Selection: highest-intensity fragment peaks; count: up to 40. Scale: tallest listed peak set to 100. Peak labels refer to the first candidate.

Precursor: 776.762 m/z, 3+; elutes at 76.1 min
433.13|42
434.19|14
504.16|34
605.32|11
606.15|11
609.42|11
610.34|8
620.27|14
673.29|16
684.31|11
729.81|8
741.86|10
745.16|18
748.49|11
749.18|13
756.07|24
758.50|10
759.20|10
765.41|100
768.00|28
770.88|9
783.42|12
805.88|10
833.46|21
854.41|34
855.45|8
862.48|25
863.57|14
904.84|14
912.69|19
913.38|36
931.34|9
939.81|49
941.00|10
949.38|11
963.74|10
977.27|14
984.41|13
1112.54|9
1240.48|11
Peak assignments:
433.13,y(2)
504.16,y(3)
605.32,y(4)
833.46,y(6)
609.42,y(9)(2+)
673.29,y(10)(2+)
783.42,b(5)
854.41,b(6)
620.27,b(9)(2+)
684.31,b(10)(2+)
748.49,b(11)(2+)
805.88,b(12)(2+)
862.48,b(13)(2+)
913.38,b(14)(2+)
977.27,b(16)(2+)
729.81,y(11)-NH3(2+)
765.41,b(5)-H2O
939.81,b(15)-H2O(2+)
770.88,prec-H2O(3+)
434.19,y(2) 13C
855.45,b(6) 13C
Candidate peptides: {"[TMT6plex]-LQQALAEQQQQNNTAGK[TMT6plex]": "99%"}
Modifications: a TMT 6/10/11-plex tag on the N-terminus and a TMT 6/10/11-plex tag on K17; Molecular formula: C92[13C]8H168N28[15N]2O33; Matched intensity: 66%; Cleavages seen: 12 of 16; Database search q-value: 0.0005; Source protein: Mediator of RNA polymerase II transcription subunit 31 (Med31, Q9CXU1); Location: 115-131; Order taken from the database: L1-L5

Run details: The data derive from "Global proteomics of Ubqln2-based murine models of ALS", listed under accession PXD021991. Species in the dataset: Homo sapiens and Mus musculus. Sample details: material: hippocampus; tmt channels: Ubqln2 knockout and wild type littermates mixed; method: TMT10-plex SPS-MS3, Orbitrap Fusion; fraction: 8. Peptides were generated by digestion with trypsin. These are CID spectra. Fragment m/z values are accurate only to about 0.5.